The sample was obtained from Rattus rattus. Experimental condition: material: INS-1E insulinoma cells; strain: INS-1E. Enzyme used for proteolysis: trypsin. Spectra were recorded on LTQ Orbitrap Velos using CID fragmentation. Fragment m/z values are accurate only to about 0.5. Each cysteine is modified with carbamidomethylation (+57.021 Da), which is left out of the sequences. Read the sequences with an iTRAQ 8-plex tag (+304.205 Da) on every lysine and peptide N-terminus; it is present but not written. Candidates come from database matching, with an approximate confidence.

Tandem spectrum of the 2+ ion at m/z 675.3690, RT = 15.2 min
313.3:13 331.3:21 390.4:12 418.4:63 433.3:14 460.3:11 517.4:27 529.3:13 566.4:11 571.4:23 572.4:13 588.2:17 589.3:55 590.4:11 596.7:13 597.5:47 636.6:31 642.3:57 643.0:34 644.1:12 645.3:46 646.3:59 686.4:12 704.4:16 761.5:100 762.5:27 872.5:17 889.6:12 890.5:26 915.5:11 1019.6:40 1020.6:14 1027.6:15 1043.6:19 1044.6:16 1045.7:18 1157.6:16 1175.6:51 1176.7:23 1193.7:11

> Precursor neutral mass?
First m/z − 1.00728, then × 2: 1348.723 Da.

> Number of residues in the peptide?
8 residues.

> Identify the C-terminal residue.
Residue: arginine (R).

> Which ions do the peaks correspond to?
y2 = 331.3; y3 = 460.3; y4 = 589.3; y5 = 704.4; b1 = 418.4; b2 = 517.4; b3 = 646.3; b4 = 761.5; b5 = 890.5; b6 = 1019.6; b7 = 1175.6; y2-H2O = 313.3; y4-H2O = 571.4; y5-H2O = 686.4; y7-NH3 = 915.5; b5-H2O = 872.5; b7-H2O = 1157.6; a1 = 390.4; y4 iso1 = 590.4; b4 iso1 = 762.5; b6 iso1 = 1020.6; b7 iso1 = 1176.7

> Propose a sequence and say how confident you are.
LVEDEERR
Probability: 99%

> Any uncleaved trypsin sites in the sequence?
missed=1; after R7.

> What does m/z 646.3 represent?
The peak at m/z 646.3 belongs to b3, i.e. the first 3 residues (LVE), charge 1+.

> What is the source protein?
Cytoplasmic dynein 1 heavy chain 1 (Dync1h1, P38650, Rattus norvegicus), residues 2835 to 2842.

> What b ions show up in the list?
b1, b2, b3, b4, b5, b6 and b7.